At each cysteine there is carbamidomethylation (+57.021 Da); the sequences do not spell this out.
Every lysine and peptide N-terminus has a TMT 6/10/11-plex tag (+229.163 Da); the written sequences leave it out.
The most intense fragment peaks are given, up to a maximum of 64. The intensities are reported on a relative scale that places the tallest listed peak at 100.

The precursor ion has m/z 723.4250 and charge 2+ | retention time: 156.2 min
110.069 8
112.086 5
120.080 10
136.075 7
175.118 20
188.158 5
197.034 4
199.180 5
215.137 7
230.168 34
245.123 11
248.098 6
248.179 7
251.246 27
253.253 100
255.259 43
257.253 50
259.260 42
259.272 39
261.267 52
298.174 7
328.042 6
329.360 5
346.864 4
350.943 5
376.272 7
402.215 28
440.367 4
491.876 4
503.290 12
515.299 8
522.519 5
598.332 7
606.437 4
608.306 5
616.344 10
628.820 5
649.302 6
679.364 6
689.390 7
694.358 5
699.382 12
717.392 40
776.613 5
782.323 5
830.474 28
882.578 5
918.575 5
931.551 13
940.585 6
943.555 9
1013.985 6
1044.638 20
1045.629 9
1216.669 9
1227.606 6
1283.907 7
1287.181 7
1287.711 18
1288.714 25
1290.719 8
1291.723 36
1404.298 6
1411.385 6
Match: GDLTTLLLGASR
Conf.: confident, 99%
Close rivals: none in contention
Elemental formula: C60[13C]4H113N16[15N]O20
Theoretical neutral mass: 1444.8452 Da
Error: -6.8 ppm
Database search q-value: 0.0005
Protein match: E3 ubiquitin-protein ligase UBR4 (MGAL_10B022926, A0A8B6FN33)
Position in protein: 581-592
Protein's organism: Mytilus galloprovincialis
Precursor neutral mass: 1444.835 Da
Residues the ladder does not order: G1-D2, L8-S11
Ion assignments:
ion	m/z
y1	175.118
y5	503.290
y9	931.551
y10	1044.638
b2	402.215
b3	515.299
b4	616.344
b5	717.392
b6	830.474
b7	943.555
y2-NH3	245.123
b4-H2O	598.332
b5-H2O	699.382
imm R-NH3	112.086
cleaved tag	230.168

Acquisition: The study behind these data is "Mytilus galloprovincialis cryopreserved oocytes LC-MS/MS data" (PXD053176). This sample is of Mytilus galloprovincialis origin. Recorded for this sample: material: oocytes; multiplexed conditions: seawater control, DMSO 1.5 M, ethylene glycol 1.5 M, each cryoprotectant with flash freezing or monitored slow freezing; fraction: 7. The digest was prepared with trypsin. Data were collected on LTQ Orbitrap Elite.